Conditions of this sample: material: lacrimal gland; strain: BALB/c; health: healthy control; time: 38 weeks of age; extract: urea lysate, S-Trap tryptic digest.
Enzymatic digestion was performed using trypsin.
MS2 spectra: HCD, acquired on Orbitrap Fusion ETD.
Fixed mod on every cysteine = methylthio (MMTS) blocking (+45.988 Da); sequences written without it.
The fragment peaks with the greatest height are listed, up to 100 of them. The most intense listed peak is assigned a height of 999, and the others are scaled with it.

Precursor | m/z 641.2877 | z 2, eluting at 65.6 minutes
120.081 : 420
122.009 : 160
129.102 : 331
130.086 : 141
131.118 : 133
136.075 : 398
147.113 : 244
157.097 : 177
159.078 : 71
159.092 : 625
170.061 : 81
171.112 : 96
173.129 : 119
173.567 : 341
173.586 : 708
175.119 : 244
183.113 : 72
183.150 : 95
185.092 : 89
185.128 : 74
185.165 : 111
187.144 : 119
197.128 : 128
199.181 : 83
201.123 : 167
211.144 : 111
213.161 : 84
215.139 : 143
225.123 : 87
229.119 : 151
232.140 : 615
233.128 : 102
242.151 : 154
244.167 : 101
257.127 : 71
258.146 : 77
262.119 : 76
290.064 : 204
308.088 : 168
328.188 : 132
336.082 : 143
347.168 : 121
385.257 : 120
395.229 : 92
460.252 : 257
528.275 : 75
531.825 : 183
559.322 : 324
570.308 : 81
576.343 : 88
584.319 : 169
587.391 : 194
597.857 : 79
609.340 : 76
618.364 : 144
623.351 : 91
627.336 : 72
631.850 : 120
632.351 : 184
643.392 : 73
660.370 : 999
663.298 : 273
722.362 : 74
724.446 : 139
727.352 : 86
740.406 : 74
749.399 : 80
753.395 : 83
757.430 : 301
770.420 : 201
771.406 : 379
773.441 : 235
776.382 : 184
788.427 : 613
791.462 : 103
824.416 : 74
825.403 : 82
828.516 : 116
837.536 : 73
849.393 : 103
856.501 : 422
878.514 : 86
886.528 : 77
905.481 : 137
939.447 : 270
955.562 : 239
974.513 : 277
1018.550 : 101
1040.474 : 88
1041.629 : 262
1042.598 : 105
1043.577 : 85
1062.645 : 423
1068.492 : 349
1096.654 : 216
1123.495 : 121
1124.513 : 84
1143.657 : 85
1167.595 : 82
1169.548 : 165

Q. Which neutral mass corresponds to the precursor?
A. It is 1280.561 Da, since (m/z − 1.00728) × 2 gives that value.

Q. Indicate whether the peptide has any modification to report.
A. Modifications to report: none.

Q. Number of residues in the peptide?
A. The peptide has 11 residues.

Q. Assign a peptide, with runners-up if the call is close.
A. GTCWQTVIDGR - almost certain

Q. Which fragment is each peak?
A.
159.078	b2
159.092	imm W
175.119	y1
232.140	y2
290.064	b3-H2O
328.188	internal-VID
347.168	y3
460.252	y4
559.322	y5
660.370	y6
770.420	y7-H2O
771.406	y7-NH3
788.427	y7
974.513	y8
1123.495	y9
Further peaks fit a co-eluting peptide: APGPGLAQGLPQLHSLVLR [z=3] - y5 587.391, y6 724.446, b9 749.399, y7 837.536, y9 1062.645